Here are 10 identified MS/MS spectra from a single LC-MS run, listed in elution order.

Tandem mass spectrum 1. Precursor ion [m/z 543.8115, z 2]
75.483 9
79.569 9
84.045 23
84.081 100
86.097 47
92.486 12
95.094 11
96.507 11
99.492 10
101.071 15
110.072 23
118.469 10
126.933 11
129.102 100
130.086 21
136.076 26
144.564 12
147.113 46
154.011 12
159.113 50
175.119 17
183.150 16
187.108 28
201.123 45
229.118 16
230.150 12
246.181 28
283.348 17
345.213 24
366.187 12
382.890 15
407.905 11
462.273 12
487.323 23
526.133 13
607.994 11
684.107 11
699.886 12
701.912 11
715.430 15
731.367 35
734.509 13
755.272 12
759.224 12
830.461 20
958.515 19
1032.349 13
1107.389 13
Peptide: KQDIDIQVK
Chance of being right: 99%
Chemical formula: C47H83N13O16
Calculated monoisotopic mass: 1085.6081 Da
What each peak is:
y1-H2O+	129.10
Imm-K-NH3	84.08
Imm-L/I	86.10
y1+	147.11
y2+	246.18
Imm-Q-NH3	84.05
y4+	487.32
y1-NH3+	130.09
y7+	830.46
y8+	958.52
y6+	715.43
Imm-Q	101.07

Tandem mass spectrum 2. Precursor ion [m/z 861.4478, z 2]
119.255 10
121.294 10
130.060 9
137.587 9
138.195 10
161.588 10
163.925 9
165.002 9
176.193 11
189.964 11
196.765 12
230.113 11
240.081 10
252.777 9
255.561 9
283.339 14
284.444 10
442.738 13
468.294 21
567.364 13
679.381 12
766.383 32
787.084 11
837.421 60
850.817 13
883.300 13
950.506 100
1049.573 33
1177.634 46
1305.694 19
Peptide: VSETQQVLANQTTFR
Chance of being right: 90%
Chemical formula: C73H120N22O26
Calculated monoisotopic mass: 1720.8744 Da
What each peak is:
y8+	950.51
y7+	837.42
y10+	1177.63
y9+	1049.57
y6+	766.38
y11+	1305.69
TQ internal	230.11

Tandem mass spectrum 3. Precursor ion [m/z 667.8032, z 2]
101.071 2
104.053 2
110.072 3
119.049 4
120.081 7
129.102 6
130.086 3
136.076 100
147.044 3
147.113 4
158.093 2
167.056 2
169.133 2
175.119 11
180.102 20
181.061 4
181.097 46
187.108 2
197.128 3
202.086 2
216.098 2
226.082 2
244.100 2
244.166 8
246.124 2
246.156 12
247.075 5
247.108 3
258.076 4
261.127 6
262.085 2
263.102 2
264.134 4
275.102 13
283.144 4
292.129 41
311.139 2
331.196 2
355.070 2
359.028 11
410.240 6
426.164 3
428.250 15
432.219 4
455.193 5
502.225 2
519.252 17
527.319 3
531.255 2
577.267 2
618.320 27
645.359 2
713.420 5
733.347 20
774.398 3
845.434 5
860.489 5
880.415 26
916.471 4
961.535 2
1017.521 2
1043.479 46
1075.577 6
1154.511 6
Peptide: YQYFDVSGEAR
Chance of being right: 99%
Chemical formula: C60H83N15O20
Calculated monoisotopic mass: 1333.5939 Da
What each peak is:
Imm-Y	136.08
y9+	1043.48
b2+	292.13
y6+	618.32
y8+	880.42
y7+	733.35
y5+	519.25
b2-NH3+	275.10
y2+	246.16
y1+	175.12
Imm-F	120.08
y10-NH3+	1154.51
b3+	455.19
a2+	264.13
y4+	432.22
YF-CO internal	283.14
YFD internal	426.16
y10-H2O++	577.27
Imm-Q	101.07
y1-NH3+	158.09
y5-NH3+	502.23
FD internal	263.10
YF internal	311.14
VS internal	187.11
Probably mixed in: IM(+15.99)NTFSVVPSPK (2+, m/z 668.35): y1+ 147.11, y2+ 244.17, b2+ 261.13, y3+ 331.20, y4+ 428.25, y5+ 527.32, y7+ 713.42, y8+ 860.49, y9+ 961.54, y10+ 1075.58

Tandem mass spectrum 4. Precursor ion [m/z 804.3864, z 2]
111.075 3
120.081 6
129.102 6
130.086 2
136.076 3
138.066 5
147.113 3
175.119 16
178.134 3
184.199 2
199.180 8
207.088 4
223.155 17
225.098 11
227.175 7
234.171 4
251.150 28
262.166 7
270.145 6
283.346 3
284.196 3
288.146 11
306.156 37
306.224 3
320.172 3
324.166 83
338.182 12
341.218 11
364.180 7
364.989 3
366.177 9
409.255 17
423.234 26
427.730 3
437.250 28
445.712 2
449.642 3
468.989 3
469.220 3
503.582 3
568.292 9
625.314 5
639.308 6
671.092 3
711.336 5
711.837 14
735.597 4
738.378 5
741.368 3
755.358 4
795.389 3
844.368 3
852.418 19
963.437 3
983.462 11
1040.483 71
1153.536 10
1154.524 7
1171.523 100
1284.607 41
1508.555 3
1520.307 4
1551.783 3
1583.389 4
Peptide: VSHLMGMNVTDFTR
Chance of being right: 99%
Chemical formula: C68H110N20O21S2
Calculated monoisotopic mass: 1606.7596 Da
What each peak is:
y10+	1171.52
b3+	324.17
y9+	1040.48
y11+	1284.61
b3-H2O+	306.16
HL internal	251.15
b4+	437.25
y3+	423.23
y7+	852.42
HL-CO internal	223.16
a4+	409.26
y1+	175.12
SHL internal	338.18
SH internal	225.10
y8+	983.46
b5+	568.29
y5+	639.31
Imm-F	120.08
y12++	711.34
b6+	625.31
y6+	738.38
SH-H2O internal	207.09
SHL-H2O internal	320.17
SHLM internal	469.22
parent-H2O++	795.39

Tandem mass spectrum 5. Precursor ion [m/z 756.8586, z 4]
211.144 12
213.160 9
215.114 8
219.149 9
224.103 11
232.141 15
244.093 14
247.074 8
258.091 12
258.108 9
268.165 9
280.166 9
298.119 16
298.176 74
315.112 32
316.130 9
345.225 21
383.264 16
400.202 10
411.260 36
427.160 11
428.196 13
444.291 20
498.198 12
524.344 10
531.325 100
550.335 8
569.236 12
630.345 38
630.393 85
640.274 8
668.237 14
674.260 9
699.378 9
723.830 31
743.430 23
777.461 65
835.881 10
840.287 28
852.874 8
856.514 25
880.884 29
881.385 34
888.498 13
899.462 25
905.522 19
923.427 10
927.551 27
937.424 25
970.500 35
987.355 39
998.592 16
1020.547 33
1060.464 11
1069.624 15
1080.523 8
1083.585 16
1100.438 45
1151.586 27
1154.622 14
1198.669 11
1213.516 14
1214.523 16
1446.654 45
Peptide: AVAC(+57.02)QQAEHTHGGVPC(+57.02)GIMDQFVSVLGR
Chance of being right: 90%
Chemical formula: C127H202N40O40S3
Calculated monoisotopic mass: 3023.4164 Da
What each peak is:
y5+	531.33
y6+	630.39
y7+	777.46
b14+	1446.65
b17++ 13C	881.39
y9+	1020.55
PC(+57.02)G internal	315.11
b14++	723.83
b17++	880.88
y10+	1151.59
b18++	937.42
y3+	345.23
y4+	444.29
y8+	905.52
y2+	232.14
y8-NH3+	888.50
PC(+57.02)GI internal	428.20
b20++	1060.46
PC(+57.02)GIMD internal	674.26
y2-NH3+	215.11
Probably mixed in: TAGEALASFDYIVR (2+, m/z 756.89): y4+ 550.34, y7+ 899.46, y8+ 970.50, y9+ 1083.59, y10+ 1154.62

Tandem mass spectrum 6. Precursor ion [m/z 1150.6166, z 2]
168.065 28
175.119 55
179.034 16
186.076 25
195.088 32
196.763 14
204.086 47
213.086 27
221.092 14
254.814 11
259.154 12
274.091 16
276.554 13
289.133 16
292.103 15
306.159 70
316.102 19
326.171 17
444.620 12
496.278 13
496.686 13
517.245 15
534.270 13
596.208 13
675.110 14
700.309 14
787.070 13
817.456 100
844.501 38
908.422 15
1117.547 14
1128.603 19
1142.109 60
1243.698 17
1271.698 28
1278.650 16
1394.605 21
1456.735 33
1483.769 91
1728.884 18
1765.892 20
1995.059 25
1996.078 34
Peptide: RFVGLGTLPMQAPDLAVVEMR
Chance of being right: 90%
Chemical formula: C102H170N28O28S2
Calculated monoisotopic mass: 2299.2181 Da
What each peak is:
y7+	817.46
b14+	1483.77
y2+	306.16
parent-NH3++	1142.11
y1+	175.12
b8+	844.50
b19+ 13C	1996.08
y13+	1456.74
b12+	1271.70
PD internal	213.09
b19+	1995.06
a12+	1243.70
PDL internal	326.17
y2-NH3+	289.13
y4-NH3+	517.25
PDLAV internal	496.28
y4+	534.27

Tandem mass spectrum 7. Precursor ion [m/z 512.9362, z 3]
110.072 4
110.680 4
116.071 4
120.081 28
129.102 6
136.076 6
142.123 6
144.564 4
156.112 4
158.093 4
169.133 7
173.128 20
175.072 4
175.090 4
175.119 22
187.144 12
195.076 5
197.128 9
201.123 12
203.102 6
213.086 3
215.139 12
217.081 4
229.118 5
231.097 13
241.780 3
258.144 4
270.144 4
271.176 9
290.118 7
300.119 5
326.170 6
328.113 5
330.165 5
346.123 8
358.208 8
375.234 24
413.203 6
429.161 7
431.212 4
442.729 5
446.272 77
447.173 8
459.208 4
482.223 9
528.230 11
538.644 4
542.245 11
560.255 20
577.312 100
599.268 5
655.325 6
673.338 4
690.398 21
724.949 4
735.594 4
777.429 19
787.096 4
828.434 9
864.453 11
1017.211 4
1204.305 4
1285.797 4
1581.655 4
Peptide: ITETDLSSLMASIR
Chance of being right: 99%
Chemical formula: C64H113N17O24S
Calculated monoisotopic mass: 1535.7865 Da
What each peak is:
y5+	577.31
y4+	446.27
y3+	375.23
y1+	175.12
y6+	690.40
LS-CO internal	173.13
b5+	560.26
y7+	777.43
TE internal	231.10
b2+	215.14
LS internal	201.12
a2+	187.14
b5-H2O+	542.25
y8+	864.45
y2-NH3+	271.18
b2-H2O+	197.13
ETD internal	346.12
TETD internal	447.17
y3-NH3+	358.21
MAS internal	290.12
b3-H2O+	326.17
b6-H2O+	655.33
TE-CO internal	203.10
TDL internal	330.17
ETD-H2O internal	328.11
DL internal	229.12
ETDL internal	459.21
b6+	673.34
TD internal	217.08
y1-NH3+	158.09
SS internal	175.07
TE-H2O internal	213.09

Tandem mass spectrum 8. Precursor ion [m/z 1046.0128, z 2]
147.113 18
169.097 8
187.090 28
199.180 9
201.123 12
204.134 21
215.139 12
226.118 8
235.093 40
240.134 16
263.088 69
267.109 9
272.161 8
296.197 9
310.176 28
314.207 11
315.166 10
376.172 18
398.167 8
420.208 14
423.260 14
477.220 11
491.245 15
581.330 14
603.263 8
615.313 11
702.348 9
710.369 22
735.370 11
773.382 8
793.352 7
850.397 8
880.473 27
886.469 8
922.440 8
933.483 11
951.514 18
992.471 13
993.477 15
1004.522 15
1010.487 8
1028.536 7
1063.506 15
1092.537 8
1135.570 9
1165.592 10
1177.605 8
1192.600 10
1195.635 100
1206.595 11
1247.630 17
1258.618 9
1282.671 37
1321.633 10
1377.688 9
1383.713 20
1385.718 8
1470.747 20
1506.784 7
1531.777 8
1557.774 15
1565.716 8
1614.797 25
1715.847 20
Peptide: MMLTGSSTSPFAGIESAIYK
Chance of being right: 99%
Chemical formula: C92H147N21O30S2
Calculated monoisotopic mass: 2090.0064 Da
What each peak is:
y11+	1195.64
b2+	263.09
a2+	235.09
y12+	1282.67
y2+	310.18
y8+	880.47
y16+	1614.80
y6+	710.37
y17+	1715.85
y14+	1470.75
y13+	1383.71
b3+	376.17
y1+	147.11
y9+	951.51
y15+	1557.77
y5+	581.33
y3+	423.26
LT internal	215.14
PFAGIE internal	615.31
b4+	477.22
LTG internal	272.16
b6-H2O+	603.26

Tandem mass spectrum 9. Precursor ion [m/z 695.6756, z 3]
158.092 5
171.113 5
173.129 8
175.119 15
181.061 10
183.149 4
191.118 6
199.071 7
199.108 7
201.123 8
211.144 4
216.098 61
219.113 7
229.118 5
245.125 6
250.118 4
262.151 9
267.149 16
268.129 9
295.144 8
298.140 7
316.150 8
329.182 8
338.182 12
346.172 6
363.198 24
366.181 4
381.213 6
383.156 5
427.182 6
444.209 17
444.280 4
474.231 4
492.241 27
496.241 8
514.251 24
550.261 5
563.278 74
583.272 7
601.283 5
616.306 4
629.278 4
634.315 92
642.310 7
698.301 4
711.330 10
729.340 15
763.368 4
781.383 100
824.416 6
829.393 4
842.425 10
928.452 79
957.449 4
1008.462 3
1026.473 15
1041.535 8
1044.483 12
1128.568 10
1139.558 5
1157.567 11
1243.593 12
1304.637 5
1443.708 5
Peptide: SQLDPTSIDSLFFAAETSR
Chance of being right: 99%
Chemical formula: C91H141N23O33
Calculated monoisotopic mass: 2084.0062 Da
What each peak is:
y7+	781.38
y6+	634.32
y8+	928.45
y5+	563.28
b2+	216.10
y4+	492.24
PTSID internal	514.25
y3+	363.20
b4+	444.21
FF-CO internal	267.15
b7+	729.34
b10-H2O+	1026.47
y1+	175.12
b10+	1044.48
y11+	1243.59
b11+	1157.57
b7-H2O+	711.33
y10+	1128.57
b8+	842.43
y2+	262.15
FF internal	295.14
SI-CO internal	173.13
b3+	329.18
SID internal	316.15
SI internal	201.12
y9+	1041.54
SID-H2O internal	298.14
FA internal	219.11
b2-NH3+	199.07
PT internal	199.11
b6+	642.31
b8-H2O+	824.42
FA-CO internal	191.12
y3-NH3+	346.17
b4-NH3+	427.18
y2-NH3+	245.13
PTSIDS internal	601.28
b11-H2O+	1139.56
y1-NH3+	158.09
b12+	1304.64
PT-CO internal	171.11
LD internal	229.12
y13+	1443.71
y6-H2O+	616.31
b9+	957.45
y4-H2O+	474.23
FFA internal	366.18
y7-H2O+	763.37

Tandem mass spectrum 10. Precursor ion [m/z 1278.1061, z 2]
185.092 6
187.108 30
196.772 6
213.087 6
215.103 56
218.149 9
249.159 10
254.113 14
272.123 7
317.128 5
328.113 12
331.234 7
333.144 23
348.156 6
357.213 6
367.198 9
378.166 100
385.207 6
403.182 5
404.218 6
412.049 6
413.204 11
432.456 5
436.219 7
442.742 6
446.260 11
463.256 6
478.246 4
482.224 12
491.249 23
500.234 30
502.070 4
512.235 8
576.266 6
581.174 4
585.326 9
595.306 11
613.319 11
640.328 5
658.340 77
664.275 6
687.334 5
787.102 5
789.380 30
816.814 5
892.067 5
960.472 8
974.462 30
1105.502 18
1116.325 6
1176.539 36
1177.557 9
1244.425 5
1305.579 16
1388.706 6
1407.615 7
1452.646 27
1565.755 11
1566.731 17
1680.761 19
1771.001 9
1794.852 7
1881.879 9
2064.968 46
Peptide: DVYLPSSIDIFEAMGQMPDDIAK
Chance of being right: 99%
Chemical formula: C113H175N25O38S2
Calculated monoisotopic mass: 2554.1971 Da
What each peak is:
b3+	378.17
y6+	658.34
b2+	215.10
y19+	2064.97
y11+	1176.54
y9+	974.46
a2+	187.11
y7+	789.38
PSSID internal	500.23
y13+	1452.65
b4+	491.25
y15+	1680.76
y10+	1105.50
y12+	1305.58
PSS-H2O internal	254.11
PDD internal	328.11
y4+	446.26
PSSIDI internal	613.32
y2+	218.15
PDDIA internal	512.24
PSS internal	272.12
y3+	331.23
FEA internal	348.16
PD internal	213.09
LPSS internal	385.21
PS internal	185.09
a4+	463.26
SSID internal	403.18
y6-H2O+	640.33
MGQ internal	317.13

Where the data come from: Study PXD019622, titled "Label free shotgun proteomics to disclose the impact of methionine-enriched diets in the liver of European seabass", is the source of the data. The biological material was derived from Dicentrarchus labrax. Experimental condition: material: liver; time: 85 days of feeding. Protein digestion was performed with trypsin. The instrument used was Q Exactive.